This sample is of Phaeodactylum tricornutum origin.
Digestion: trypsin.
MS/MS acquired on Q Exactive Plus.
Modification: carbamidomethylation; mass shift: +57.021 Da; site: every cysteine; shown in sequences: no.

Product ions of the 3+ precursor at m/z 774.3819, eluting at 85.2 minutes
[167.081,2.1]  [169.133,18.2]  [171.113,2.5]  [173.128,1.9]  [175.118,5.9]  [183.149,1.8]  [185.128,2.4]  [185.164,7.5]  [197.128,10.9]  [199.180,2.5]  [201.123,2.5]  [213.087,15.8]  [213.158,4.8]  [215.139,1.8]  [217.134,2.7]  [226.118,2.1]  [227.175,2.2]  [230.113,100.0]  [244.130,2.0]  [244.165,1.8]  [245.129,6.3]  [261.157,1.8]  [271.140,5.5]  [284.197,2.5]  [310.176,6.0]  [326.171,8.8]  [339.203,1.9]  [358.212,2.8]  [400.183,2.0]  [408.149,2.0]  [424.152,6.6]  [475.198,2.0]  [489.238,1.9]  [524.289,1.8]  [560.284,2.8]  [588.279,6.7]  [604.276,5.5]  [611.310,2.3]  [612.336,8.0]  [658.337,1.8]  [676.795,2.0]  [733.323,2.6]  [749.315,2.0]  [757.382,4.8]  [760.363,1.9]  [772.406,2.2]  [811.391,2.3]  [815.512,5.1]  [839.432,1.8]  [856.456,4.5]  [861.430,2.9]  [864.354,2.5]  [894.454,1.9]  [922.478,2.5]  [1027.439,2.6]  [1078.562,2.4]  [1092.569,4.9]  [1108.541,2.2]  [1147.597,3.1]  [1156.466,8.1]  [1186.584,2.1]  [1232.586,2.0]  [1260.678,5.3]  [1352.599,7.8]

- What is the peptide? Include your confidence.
  IVAVNDPFIPVEYMEYMYK
Reliability: 99%

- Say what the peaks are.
  1156.466: y8 | 612.336: b6 | 1352.599: y10 | 185.164: a2 | 310.176: y2 | 604.276: y4 | 213.158: b2 | 856.456: b8 | 1027.439: y7 | 733.323: y5 | 864.354: y6 | 284.197: b3 | 676.795: y10^2 | 839.432: b8-NH3

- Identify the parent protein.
  Glyceraldehyde-3-phosphate dehydrogenase (GapC4, Q2TSX2), residues 29 to 47.

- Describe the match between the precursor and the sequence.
  Computed m/z 774.3793, giving +3.4 ppm error.